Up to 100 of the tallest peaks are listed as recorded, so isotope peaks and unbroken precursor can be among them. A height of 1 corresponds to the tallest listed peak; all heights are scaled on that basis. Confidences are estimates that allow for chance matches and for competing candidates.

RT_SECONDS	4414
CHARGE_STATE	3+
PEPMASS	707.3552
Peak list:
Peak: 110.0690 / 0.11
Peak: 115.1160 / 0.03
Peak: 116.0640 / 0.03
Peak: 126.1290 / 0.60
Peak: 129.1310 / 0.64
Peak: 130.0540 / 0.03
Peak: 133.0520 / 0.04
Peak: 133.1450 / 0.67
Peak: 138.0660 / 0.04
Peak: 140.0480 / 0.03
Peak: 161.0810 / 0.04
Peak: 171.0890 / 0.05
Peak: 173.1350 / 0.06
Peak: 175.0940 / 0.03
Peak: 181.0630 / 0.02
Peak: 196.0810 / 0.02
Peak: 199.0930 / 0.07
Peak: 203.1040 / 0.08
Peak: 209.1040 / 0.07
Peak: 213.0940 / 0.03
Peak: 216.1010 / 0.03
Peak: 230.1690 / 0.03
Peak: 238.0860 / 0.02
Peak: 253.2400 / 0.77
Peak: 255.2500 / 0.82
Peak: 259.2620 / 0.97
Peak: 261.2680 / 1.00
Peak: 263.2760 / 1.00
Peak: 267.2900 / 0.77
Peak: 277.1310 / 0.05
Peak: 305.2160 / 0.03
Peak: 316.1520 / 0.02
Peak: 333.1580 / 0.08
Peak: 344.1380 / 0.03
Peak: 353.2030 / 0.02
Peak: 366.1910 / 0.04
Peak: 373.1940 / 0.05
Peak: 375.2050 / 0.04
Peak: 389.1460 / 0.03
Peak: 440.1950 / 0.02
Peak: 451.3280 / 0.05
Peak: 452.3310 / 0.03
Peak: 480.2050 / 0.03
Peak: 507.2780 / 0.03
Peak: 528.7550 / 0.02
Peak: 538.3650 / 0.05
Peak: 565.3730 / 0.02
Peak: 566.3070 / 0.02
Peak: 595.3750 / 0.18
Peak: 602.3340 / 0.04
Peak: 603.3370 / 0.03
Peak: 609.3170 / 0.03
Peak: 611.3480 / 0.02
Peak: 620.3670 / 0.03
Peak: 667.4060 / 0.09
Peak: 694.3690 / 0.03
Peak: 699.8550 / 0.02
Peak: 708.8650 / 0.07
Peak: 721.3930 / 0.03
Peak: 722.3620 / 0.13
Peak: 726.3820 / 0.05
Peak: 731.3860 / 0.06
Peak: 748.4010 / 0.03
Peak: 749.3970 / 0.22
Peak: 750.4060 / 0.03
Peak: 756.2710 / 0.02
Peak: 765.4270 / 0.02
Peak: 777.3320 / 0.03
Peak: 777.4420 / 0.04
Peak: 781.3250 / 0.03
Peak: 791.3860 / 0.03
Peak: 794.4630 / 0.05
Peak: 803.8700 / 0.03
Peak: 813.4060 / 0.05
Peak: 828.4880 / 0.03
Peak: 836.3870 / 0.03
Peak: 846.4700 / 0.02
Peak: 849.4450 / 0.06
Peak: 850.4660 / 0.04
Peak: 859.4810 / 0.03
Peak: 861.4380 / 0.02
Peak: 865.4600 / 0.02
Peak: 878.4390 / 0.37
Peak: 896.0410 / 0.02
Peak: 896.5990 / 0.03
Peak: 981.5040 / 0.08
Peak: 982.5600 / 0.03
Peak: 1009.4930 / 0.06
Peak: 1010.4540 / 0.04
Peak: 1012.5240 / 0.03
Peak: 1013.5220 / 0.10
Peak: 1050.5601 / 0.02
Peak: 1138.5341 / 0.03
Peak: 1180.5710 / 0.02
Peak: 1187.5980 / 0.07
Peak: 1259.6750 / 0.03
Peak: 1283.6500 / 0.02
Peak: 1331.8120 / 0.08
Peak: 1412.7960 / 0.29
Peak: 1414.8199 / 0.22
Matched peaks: 451.3280 y1 | 538.3650 y2 | 595.3750 y3 | 794.4630 y5 | 982.5600 y7 | 620.3670 b3 | 749.3970 b4 | 878.4390 b5 | 1009.4930 b6 | 1138.5341 b7 | 777.4420 y5-NH3 | 731.3860 b4-H2O | 305.2160 whole tag | 126.1290 reporter ion | 129.1310 reporter ion | 133.1450 reporter ion | 452.3310 y1 M+1 | 750.4060 b4 M+1
Sequences that fit:
1. [+304.2071]-VESEEMETSQAGSK[+304.2071] - 90%
Monoisotopic mass: 2119.0600 Da | Matched intensity: 27% | Cleavages seen: 9 of 13 | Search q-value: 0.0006 | Residues whose order the peaks leave open: V1-S3, T8-S9, Q10-A11

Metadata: Species sampled: Cricetulus griseus. The protease here was trypsin. Spectra were acquired on timsTOF Pro.